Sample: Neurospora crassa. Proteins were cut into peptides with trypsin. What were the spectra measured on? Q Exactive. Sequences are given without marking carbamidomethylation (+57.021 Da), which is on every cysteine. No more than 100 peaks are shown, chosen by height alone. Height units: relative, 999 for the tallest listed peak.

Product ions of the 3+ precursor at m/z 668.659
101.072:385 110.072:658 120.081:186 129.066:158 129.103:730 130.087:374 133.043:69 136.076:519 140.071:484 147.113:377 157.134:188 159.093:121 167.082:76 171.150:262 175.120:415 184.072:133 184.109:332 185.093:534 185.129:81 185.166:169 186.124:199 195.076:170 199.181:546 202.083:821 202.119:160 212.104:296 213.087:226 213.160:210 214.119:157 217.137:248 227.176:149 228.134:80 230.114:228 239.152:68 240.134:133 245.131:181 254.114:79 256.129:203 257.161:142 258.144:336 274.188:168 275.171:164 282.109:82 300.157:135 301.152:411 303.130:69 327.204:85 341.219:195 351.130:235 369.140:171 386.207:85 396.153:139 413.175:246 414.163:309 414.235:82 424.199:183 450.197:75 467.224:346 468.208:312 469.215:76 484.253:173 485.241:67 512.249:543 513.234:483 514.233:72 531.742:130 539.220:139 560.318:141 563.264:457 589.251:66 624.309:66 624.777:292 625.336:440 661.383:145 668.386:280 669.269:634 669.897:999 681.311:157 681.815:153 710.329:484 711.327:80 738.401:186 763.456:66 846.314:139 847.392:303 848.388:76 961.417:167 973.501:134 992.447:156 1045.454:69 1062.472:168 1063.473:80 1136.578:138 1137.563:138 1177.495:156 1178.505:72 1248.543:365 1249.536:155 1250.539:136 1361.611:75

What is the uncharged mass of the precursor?
That works out to 2002.955 Da: (m/z − 1.00728) × 3.

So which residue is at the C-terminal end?
K, lysine.

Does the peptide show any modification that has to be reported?
No, none to report.

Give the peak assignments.
101.072 -> a1; 110.072 -> Imm-H; 120.081 -> Imm-F; 129.103 -> y1-H2O; 130.087 -> y1-NH3; 133.043 -> Imm-C(cam); 147.113 -> y1; 157.134 -> internal IA-CO; 184.072 -> internal SN-H2O; 185.129 -> internal IA; 185.166 -> internal VL-CO; 186.124 -> internal NV-CO; 199.181 -> internal LI-CO; 202.083 -> internal SN; 202.119 -> y3(2+); 212.104 -> b2-H2O; 213.087 -> b2-NH3; 213.160 -> internal VL; 214.119 -> internal NV; 227.176 -> internal LI; 230.114 -> b2; 257.161 -> y2-H2O; 258.144 -> y2-NH3; 275.171 -> y2; 300.157 -> internal IAD; 301.152 -> internal SNV; 303.130 -> internal TSN; 327.204 -> internal NVL; 386.207 -> y3-NH3; 413.175 -> b4-H2O; 414.163 -> b4-NH3; 414.235 -> internal SNVL; 424.199 -> y6(2+); 512.249 -> b5-H2O; 513.234 -> b5-NH3; 514.233 -> b5-NH3 M+1; 531.742 -> y8(2+); 563.264 -> y4; 589.251 -> y9(2+); 624.777 -> y10(2+); 625.336 -> b6-H2O; 681.311 -> y11(2+); 681.815 -> y11(2+) M+1; 710.329 -> y5; 711.327 -> y5 M+1; 738.401 -> b7-H2O; 847.392 -> y6; 848.388 -> y6 M+1; 961.417 -> y7; 1045.454 -> y8-NH3; 1062.472 -> y8; 1063.473 -> y8 M+1; 1177.495 -> y9; 1178.505 -> y9 M+1; 1248.543 -> y10; 1249.536 -> y10 M+1; 1250.539 -> y10 M+2; 1361.611 -> y11

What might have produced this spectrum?
1. QTSNVLIADTNHFCQQK (near certain)

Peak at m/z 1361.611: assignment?
The peak at m/z 1361.611 is y11: the last 11 residues (IADTNHFCQQK), charge 1+.

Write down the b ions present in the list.
b2.

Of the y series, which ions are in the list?
y1, y2, y3, y4, y5, y6, y7, y8, y9, y10 and y11.